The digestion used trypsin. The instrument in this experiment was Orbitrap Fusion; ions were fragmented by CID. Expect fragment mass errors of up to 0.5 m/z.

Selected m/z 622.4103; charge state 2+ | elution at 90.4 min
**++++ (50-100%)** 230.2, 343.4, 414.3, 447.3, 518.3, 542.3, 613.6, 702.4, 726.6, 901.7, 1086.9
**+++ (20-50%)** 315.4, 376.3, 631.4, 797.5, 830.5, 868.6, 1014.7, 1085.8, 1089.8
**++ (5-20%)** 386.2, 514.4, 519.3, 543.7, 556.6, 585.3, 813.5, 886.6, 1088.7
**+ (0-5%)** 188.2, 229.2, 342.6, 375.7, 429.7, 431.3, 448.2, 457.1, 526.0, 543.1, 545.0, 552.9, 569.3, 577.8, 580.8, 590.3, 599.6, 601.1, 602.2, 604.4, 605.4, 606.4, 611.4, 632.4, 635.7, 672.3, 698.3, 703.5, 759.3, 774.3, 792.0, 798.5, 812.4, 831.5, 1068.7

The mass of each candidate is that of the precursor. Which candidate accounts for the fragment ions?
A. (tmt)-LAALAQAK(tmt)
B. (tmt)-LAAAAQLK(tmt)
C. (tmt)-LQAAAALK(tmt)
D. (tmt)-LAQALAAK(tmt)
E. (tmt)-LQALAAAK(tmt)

Answer: D
The counts of b and y ions that match are 9 for A, 8 for B, 8 for C, 14 for D and 10 for E.

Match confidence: 99%
Ions assigned: 613.6: precursor-H2O(2+); 901.7: y7; 518.3: y3; 726.6: b5; 542.3: b3; 702.4: y5; 447.3: y2; 414.3: b2; 343.4: b1; 797.5: b6; 830.5: y6; 631.4: y4; 376.3: y1; 868.6: b7; 315.4: a1; 813.5: y6-NH3; 386.2: a2; 514.4: a3; 519.3: y3 M+1; 703.5: y5 M+1; 798.5: b6 M+1; 831.5: y6 M+1; 632.4: y4 M+1; 543.1: b3 M+1; 448.2: y2 M+1